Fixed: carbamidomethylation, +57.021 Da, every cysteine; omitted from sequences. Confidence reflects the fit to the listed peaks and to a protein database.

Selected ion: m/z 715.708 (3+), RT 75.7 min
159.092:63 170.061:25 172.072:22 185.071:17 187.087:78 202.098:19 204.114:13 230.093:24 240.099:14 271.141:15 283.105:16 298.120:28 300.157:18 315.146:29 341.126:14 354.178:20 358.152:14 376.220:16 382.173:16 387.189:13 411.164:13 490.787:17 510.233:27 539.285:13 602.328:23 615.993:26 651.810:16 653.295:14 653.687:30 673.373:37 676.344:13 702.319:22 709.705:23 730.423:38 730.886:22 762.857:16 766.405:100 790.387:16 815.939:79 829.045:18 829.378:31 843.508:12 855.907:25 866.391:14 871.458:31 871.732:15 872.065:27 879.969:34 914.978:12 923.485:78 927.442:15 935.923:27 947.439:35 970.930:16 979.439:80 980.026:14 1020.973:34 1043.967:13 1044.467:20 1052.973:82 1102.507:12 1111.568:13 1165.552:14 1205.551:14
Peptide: AN[Deamidated]LSQVADHLDHIKEVAGAR
Reliability: 98%
Also possible: n/a
Mods: deamidation on N2
Molecular formula: C91H149N29O31
Theoretical neutral mass: 2144.0974 Da
Matched intensity: 37%
Bond coverage: 11 of 19
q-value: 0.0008
Taxon: Homo sapiens
Interpreted peaks:
| m/z | ion |
|---|---|
| 602.328 | y6+ |
| 730.423 | y7+ |
| 843.508 | y8+ |
| 490.787 | y9++ |
| 673.373 | y12++ |
| 730.886 | y13++ |
| 766.405 | y14++ |
| 815.939 | y15++ |
| 879.969 | y16++ |
| 923.485 | y17++ |
| 615.993 | y17+++ |
| 980.026 | y18++ |
| 653.687 | y18+++ |
| 300.157 | b3+ |
| 387.189 | b4+ |
| 1165.552 | b11+ |
| 651.810 | b12++ |
| 871.458 | y16-NH3++ |
| 914.978 | y17-NH3++ |
| 709.705 | prec-H2O+++ |

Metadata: organism=Homo sapiens. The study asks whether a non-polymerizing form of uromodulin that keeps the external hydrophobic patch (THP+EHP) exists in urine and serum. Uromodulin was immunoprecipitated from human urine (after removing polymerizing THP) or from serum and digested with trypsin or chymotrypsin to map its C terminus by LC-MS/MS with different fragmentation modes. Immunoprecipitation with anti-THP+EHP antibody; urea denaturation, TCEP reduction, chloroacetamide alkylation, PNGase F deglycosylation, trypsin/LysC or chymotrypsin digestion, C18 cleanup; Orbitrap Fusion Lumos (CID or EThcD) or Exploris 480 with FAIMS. Recorded for this sample: method: Orbitrap Fusion Lumos, trypsin digest, EThcD. The digestion used trypsin. Fragmentation: HCD.